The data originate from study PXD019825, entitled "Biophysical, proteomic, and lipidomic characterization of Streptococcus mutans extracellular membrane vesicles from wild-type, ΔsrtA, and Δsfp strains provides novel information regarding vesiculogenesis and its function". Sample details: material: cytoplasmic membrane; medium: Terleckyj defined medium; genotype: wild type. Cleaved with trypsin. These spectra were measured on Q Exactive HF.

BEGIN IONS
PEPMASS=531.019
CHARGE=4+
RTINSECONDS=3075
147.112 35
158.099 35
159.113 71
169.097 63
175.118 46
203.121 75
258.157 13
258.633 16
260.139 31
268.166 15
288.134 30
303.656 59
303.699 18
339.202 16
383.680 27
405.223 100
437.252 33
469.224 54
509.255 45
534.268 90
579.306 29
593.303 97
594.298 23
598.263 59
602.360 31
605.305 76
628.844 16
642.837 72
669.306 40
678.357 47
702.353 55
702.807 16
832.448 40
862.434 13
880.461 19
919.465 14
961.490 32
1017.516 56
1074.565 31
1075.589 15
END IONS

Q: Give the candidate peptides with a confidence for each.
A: ISVHINDTHPAVAPAEFM[+15.9949]R [confident]

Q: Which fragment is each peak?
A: 175.118 -> y(1) | 258.157 -> y(2)-64 | 268.166 -> int. PAV | 339.202 -> int. PAVA | 383.680 -> y(6)(2+) | 405.223 -> y(3)-64 | 437.252 -> b(4) | 469.224 -> y(3) | 509.255 -> b(9)(2+) | 534.268 -> y(4)-64 | 593.303 -> b(11)(2+) | 598.263 -> y(4) | 605.305 -> y(5)-64 | 642.837 -> b(12)(2+) | 669.306 -> y(5) | 678.357 -> b(13)(2+) | 702.353 -> y(6)-64 | 862.434 -> b(8)-18 | 880.461 -> b(8) | 1017.516 -> b(9)

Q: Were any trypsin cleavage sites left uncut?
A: No missed cleavages.

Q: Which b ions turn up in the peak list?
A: b4, b8, b9, b11, b12 and b13.

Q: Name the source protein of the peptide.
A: Alpha-1,4 glucan phosphorylase (IGS65_001035, A0AAX1K3M9), residues 305 to 323.